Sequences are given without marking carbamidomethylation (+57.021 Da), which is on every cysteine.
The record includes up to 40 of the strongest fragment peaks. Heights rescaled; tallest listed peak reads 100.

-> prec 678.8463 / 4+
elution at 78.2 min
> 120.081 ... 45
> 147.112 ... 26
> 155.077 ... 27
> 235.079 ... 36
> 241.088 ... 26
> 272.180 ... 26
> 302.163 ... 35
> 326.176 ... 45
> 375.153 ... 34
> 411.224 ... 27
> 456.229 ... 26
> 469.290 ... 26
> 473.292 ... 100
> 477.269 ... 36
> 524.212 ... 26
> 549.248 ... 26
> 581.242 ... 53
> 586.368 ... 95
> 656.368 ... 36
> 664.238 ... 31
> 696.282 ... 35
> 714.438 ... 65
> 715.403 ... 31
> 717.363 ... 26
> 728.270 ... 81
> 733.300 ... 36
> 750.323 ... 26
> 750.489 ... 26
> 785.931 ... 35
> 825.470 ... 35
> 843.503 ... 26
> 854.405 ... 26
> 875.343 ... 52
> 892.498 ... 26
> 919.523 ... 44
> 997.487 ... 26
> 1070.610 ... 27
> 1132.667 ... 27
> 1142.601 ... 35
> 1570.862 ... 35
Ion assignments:
* 728.270 = b7
* 581.242 = b6
* 875.343 = b8
* 120.081 = immonium F
* 919.523 = y17++
* 477.269 = y4
* 1570.862 = y14
* 785.931 = y14++
* 147.112 = y1
Hits:
* GHGEAEM[Oxidation]FPGLPEVISVNEILSDKK | 90%
Formula: C119H190N30O40S
Calculated mass: 2711.3476 Da
Matched intensity: 27%
Bonds covered: 6 of 24
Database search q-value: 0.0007
Precursor neutral mass: 2711.356 Da
Residues the ladder does not order: G1-E6, P9-L11, P12-L21, S22-K24

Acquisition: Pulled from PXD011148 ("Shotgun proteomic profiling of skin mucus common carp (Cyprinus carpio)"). The sample derives from Cyprinus carpio. Recorded for this sample: material: skin mucus; treatment: Ichthyophthirius multifiliis exposure by cohabitation; time: 1 day post-exposure; group: exposed 1 day. The peptides result from digestion with trypsin. MS instrument: TripleTOF 5600.